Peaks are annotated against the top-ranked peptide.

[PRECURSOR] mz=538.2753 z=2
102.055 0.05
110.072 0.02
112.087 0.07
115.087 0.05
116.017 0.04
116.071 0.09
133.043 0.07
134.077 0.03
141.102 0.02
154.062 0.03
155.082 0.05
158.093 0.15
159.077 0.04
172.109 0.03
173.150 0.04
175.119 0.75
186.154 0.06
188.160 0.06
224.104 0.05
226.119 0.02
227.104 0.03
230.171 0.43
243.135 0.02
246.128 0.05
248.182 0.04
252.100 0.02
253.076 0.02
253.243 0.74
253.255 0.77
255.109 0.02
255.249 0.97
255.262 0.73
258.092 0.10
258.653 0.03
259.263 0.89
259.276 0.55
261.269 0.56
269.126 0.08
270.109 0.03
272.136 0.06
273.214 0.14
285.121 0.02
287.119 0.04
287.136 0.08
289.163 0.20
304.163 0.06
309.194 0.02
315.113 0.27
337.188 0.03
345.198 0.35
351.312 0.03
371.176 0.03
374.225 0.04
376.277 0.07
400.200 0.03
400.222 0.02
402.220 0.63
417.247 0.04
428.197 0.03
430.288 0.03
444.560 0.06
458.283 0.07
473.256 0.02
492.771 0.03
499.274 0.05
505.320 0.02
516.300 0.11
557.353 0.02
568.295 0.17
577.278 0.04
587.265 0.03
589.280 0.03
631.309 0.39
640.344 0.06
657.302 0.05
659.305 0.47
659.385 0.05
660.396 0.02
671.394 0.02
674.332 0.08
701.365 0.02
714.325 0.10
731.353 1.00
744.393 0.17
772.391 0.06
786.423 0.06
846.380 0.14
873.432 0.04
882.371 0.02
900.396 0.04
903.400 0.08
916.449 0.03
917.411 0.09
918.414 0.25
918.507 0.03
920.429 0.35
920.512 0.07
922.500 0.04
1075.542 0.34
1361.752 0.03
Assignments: 175.119 y1 +R, 304.163 y2 +E, 417.247 y3 +I, 577.278 y4 +C[Carbamidomethyl], 674.332 y5 +P, 731.353 y6 +G, 345.198 b1 +[TMT6plex]-D, 402.220 b2 +G, 499.274 b3 +P, 659.305 b4 +C[Carbamidomethyl], 772.391 b5 +I, 158.093 y1-NH3, 287.136 y2-NH3, 400.222 y3-NH3, 657.302 y5-NH3, 714.325 y6-NH3, 374.225 a2, 631.309 a4, 744.393 a5, 1075.542 precursor, 315.113 internal GPC[Carbamidomethyl], 371.176 internal PC[Carbamidomethyl]I, 428.197 internal GPC[Carbamidomethyl]I, 102.055 immonium E, 112.087 immonium R-NH3, 133.043 immonium C(cam), 230.171 cleaved tag
Best candidate: [TMT6plex]-DGPC[Carbamidomethyl]IER
Est. probability: 99%
Mass error: +2.8 ppm | Matched intensity: 39% | Cleavages seen: 6 of 6 | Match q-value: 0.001 | Organism: Mytilus galloprovincialis | Observed mass: 1074.536 Da | Order taken from the database: none

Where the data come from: Species sampled: Mytilus galloprovincialis. Recorded for this sample: material: oocytes; multiplexed conditions: seawater control, DMSO 1.5 M, ethylene glycol 1.5 M, each cryoprotectant with flash freezing or monitored slow freezing; fraction: 1. Cleavage enzyme: trypsin. The instrument was LTQ Orbitrap Elite.